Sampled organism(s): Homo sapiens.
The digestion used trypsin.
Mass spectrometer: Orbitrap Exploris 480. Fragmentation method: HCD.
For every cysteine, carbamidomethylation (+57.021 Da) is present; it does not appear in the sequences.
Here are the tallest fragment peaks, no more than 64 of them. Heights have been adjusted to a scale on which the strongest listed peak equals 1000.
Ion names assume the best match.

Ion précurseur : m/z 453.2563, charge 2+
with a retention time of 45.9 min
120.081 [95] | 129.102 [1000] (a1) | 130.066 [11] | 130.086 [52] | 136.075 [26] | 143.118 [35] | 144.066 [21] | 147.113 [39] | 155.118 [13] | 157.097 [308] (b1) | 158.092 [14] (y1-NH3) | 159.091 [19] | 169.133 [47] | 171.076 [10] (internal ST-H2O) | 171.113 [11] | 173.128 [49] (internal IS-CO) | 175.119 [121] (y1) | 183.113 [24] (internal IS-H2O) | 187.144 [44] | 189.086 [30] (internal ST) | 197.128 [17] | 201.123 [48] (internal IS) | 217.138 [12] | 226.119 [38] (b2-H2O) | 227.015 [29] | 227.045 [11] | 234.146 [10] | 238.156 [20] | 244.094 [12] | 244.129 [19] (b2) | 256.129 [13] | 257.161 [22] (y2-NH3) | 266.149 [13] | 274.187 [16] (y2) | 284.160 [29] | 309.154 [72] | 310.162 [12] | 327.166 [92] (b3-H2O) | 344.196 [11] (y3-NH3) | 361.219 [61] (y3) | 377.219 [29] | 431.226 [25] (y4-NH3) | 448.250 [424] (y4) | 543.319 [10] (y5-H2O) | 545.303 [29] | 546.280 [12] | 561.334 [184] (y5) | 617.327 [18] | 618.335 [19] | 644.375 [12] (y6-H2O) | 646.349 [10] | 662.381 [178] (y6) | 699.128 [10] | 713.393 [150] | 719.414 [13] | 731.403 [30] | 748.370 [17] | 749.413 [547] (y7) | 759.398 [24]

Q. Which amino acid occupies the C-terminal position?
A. R, arginine.

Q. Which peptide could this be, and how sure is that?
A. (carb)-ISTISSVR, 0.90

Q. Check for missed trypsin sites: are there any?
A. None.

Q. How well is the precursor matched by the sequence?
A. Theoretical m/z 453.2562; mass error +0.3 ppm.